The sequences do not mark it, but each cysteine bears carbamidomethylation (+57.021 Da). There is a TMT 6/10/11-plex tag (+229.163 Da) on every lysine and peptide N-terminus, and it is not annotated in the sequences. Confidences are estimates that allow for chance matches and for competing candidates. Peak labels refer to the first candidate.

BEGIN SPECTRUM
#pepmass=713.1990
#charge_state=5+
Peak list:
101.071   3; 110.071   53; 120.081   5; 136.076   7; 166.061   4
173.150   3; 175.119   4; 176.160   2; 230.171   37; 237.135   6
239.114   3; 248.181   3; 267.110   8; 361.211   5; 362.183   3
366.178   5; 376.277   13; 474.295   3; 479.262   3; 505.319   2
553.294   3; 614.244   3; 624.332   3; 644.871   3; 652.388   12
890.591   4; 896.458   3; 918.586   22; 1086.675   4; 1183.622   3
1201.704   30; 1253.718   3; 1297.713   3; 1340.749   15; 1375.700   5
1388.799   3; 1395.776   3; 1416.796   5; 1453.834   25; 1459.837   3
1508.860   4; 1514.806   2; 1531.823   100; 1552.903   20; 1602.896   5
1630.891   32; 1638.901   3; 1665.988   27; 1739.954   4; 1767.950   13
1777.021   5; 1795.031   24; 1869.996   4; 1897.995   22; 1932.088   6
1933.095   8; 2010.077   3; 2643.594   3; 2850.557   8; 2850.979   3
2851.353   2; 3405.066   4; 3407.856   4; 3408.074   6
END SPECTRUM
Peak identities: 376.277 [y1+]; 505.319 [y2+]; 652.388 [y3+]; 896.458 [y5+]; 1253.718 [y6+]; 1340.749 [y7+]; 1453.834 [y8+]; 1552.903 [y9+]; 1665.988 [y10+]; 1795.031 [y11+]; 1932.088 [y12+]; 361.211 [b1+]; 474.295 [b2+]; 918.586 [b4+]; 1086.675 [b6+]; 1201.704 [b7+]; 644.871 [b8++]; 1416.796 [b9+]; 1531.823 [b10+]; 1630.891 [b11+]; 1767.950 [b12+]; 2010.077 [b14+]; 1777.021 [y11-H2O+]; 1514.806 [b10-NH3+]; 890.591 [a4+]; 1388.799 [a9+]; 1602.896 [a11+]; 1739.954 [a12+]; 237.135 [VH internal]; 239.114 [HE-CO internal]; 267.110 [HE internal]; 366.178 [VHE internal]; 479.262 [VHEL internal]; 614.244 [PADSQD internal]; 101.071 [imm(Q)]; 110.071 [imm(H)]; 120.081 [imm(F)]; 230.171 [whole tag]; 1933.095 [y12+ 13C]
Proposed peptide: MISKPADSQDVHELVLSKEDFEK, 99%
Molecular formula: C147[13C]16H265N33[15N]4O48S
Mass error: +0.4 ppm
Matched intensity: 83%
Bonds covered: 19 of 22
Protein match: Structural maintenance of chromosomes flexible hinge domain-containing protein 1 (SMCHD1, A6NHR9)
Measured neutral mass: 3560.959 Da
Residues whose order the peaks leave open: S3-K4, P5-A6, E19-D20

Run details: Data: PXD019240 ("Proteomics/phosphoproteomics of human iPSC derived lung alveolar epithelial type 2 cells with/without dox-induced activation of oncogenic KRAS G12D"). organism=Homo sapiens. Sample details: strain: iPSC line with NKX2-1 GFP and SFTPC tdTomato reporters; material: iPSC-derived alveolar epithelial type 2 cells; genotype: doxycycline-inducible KRAS G12D in AAVS1; extract: whole proteome; tmt mix: doxycycline vs vehicle. The protease here was trypsin. Acquired on Q Exactive HF-X. Fragments with a clear isotope pattern were recalculated as singly charged ions.